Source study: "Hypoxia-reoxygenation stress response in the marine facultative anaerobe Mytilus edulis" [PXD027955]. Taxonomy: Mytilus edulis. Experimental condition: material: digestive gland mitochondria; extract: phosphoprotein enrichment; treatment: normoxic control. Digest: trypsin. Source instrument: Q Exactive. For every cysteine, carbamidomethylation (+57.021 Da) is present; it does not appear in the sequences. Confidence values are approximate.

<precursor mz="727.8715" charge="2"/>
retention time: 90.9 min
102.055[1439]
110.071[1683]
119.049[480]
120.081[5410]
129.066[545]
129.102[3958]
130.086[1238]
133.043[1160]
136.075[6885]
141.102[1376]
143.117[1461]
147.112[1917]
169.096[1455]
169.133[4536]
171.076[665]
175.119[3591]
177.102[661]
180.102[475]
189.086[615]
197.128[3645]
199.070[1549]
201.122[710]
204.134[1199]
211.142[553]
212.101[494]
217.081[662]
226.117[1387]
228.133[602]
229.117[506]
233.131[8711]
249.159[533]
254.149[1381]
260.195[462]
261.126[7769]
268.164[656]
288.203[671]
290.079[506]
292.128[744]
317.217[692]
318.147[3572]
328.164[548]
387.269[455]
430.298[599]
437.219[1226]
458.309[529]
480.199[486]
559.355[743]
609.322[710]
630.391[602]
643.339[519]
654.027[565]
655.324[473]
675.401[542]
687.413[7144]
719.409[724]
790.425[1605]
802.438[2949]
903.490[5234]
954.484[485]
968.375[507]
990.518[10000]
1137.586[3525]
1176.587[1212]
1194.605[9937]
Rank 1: M(ox)LGFSTDGATAVLR
Match probability: 99%
PTMs: oxidation on M1 | Chemical formula: C62H103N17O21S | Precursor mass error: +3.4 ppm | Explained intensity: 64% | Bond coverage: 12 of 13 | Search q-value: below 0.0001 | Species: Mytilus edulis | Observed mass: 1453.728 Da | Order taken from the database: M1-L2
Identified fragments: immonium F = 120.081, int. GA = 129.066, int. ST-H2O = 171.076, y1 = 175.119, int. ST = 189.086, b2-CH4SO = 197.128, int. TD-H2O = 199.070, int. TD = 217.081, a2 = 233.131, b3-CH4SO = 254.149, b2 = 261.126, y2 = 288.203, int. GFS = 292.128, b3 = 318.147, y3 = 387.269, y4 = 458.309, y5 = 559.355, y6 = 630.391, y7 = 687.413, y8 = 802.438, y9 = 903.490, y10 = 990.518, y11 = 1137.586, y12-H2O = 1176.587, y12 = 1194.605